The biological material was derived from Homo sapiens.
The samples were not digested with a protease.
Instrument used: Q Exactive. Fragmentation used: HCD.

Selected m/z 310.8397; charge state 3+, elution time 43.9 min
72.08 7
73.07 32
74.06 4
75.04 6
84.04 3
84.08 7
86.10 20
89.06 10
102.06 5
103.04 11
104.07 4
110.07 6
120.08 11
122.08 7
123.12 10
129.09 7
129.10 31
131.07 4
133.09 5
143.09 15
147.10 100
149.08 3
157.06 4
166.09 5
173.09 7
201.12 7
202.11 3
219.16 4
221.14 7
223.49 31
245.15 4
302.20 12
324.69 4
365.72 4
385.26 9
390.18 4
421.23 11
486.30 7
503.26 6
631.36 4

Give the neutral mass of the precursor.
929.497 Da, obtained as 3 × (m/z − 1.00728).

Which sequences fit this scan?
AEVKISHF (confidence 99%)

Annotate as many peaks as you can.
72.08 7 V immonium
73.07 32 ?
74.06 4 ?
75.04 6 ?
84.04 3 E-H2O immonium
84.08 7 K-NH3 immonium
86.10 20 L/I immonium
89.06 10 ?
102.06 5 E immonium
103.04 11 ?
104.07 4 ?
110.07 6 H immonium
120.08 11 F immonium
122.08 7 ?
123.12 10 ?
129.09 7 ?
129.10 31 ?
131.07 4 ?
133.09 5 ?
143.09 15 ?
147.10 100 ?
149.08 3 ?
157.06 4 ?
166.09 5 y1
173.09 7 a2
201.12 7 ?
202.11 3 ?
219.16 4 ?
221.14 7 ?
223.49 31 ?
245.15 4 ?
302.20 12 ?
324.69 4 ?
365.72 4 y6++
385.26 9 ?
390.18 4 y3
421.23 11 y7-H2O++
486.30 7 ?
503.26 6 y4
631.36 4 y5

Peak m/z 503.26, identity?
The annotation at m/z 503.26 is y4, which stands for the last 4 residues (ISHF), charge 1+.

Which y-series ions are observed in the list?
y1, y3, y4, y5 and y6.

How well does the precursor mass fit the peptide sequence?
Error +0.2 ppm vs. calculated m/z 310.8396.

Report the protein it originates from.
Abnormal spindle-like microcephaly-associated protein (ASPM, Q8IZT6), residues 75 to 82.